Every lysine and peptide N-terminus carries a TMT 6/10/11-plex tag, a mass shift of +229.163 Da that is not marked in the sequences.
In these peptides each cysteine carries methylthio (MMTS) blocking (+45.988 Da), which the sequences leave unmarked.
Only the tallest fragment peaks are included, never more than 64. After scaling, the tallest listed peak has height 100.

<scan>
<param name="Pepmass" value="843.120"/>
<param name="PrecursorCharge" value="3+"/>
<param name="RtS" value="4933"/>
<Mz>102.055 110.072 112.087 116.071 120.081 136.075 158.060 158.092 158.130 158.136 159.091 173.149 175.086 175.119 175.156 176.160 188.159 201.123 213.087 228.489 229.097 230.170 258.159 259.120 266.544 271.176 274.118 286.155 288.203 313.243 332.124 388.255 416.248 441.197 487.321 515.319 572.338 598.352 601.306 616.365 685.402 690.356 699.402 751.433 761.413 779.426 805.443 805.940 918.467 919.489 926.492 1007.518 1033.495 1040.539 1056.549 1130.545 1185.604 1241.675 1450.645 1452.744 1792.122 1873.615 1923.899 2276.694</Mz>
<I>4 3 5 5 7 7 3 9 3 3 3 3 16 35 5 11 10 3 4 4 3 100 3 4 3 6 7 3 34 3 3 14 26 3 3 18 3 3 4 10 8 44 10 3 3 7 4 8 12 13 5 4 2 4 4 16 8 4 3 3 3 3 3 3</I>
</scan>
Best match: WVTYFNKPDIDAW[Oxidation]ELR (moderate)
Precursor neutral mass: 2526.338 Da
Fragment assignments:
175.119	y1+
288.203	y2+
690.356	y5+
918.467	y7+
1033.495	y8+
1130.545	y9+
1056.549	y15++
416.248	b1+
515.319	b2+
616.365	b3+
779.426	b4+
926.492	b5+
1040.539	b6+
699.402	b7++
805.443	b9++
919.489	b11++
158.092	y1-NH3+
271.176	y2-NH3+
601.306	y4-H2O+
598.352	b3-H2O+
761.413	b4-H2O+
388.255	a1+
487.321	a2+
751.433	a4+
201.123	int(VT)
213.087	int(PD)
274.118	int(AW[Oxidation])
332.124	int(W[Oxidation]E)
441.197	int(PDID)
102.055	imm(E)
112.087	imm(R-NH3)
120.081	imm(F)
136.075	imm(Y)
159.091	imm(W)
230.170	cleaved tag
805.940	b9++ isotope

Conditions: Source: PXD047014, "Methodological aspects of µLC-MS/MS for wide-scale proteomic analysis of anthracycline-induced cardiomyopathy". The sample was prepared from Oryctolagus cuniculus. LV myocardium lysed in SDC/urea, TCEP/MMTS, acetone precipitation, Lys-C/trypsin digestion, TMT 10-plex labelling and pooling, high-pH reversed-phase fractionation, microflow (HALO C18, 1 mm) or nanoflow LC on Q Exactive Plus, positive mode MS2. Cleavage enzyme: trypsin. MS/MS fragmentation: HCD.